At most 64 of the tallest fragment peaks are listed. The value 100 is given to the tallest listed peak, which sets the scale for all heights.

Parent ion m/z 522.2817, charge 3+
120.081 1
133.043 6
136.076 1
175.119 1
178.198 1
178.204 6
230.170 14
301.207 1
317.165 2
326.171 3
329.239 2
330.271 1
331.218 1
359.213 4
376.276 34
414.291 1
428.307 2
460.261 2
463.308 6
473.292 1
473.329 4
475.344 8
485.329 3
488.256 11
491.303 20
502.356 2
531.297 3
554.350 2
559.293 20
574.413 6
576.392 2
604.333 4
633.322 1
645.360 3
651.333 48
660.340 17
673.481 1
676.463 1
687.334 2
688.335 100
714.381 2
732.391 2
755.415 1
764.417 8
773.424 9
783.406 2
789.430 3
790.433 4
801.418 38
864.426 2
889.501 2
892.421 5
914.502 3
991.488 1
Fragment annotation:
y1 +K(tmt): 376.276
y2 +D: 491.303
y3 +C(cam): 651.333
y3²⁺: 326.171
y4 +I: 764.417
b1 +(tmt)-E: 359.213
b2 +E: 488.256
b3 +A: 559.293
b4 +E: 688.335
b5 +I: 801.418
b6 +I: 914.502
y2-H2O: 473.292
y3-H2O: 633.322
y3-H2O²⁺: 317.165
b5-H2O: 783.406
a1: 331.218
a2: 460.261
a3: 531.297
a4: 660.340
a5: 773.424
immonium C(cam): 133.043
whole tag: 230.170
Best match: (tmt)-EEAEIIC(cam)DK(tmt)
Posterior probability: 99%
Alternative assignments: none in contention
Monoisotopic mass: 1563.8220 Da
Error: +0.8 ppm
Share of listed intensity explained: 80%
Cleavages seen: 8 of 8
Protein match: N-acylneuraminate-9-phosphatase (Nanp, Q9CPT3)
Residues: 43-51
Further peaks fit a co-eluting peptide: (tmt)-VVGC(cam)SC(cam)VVVK(tmt), charge 3, m/z 522.30; its peaks: b2 428.307, y2 475.344, b3 485.329, y3 574.413, b4 645.360, y4 673.481, b5 732.391, b6 892.421, b7 991.488

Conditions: The sample was taken from Mus musculus. The sample: run type: fraction series; material: liver; genotype: Hlcs floxed; time: 24 h fasted; tmt mix: eGFP-injected control and iCre-injected Hlcs liver knockout; fraction: 9. Proteins were proteolysed with trypsin. Recorded with HCD fragmentation (instrument: Orbitrap Fusion Lumos).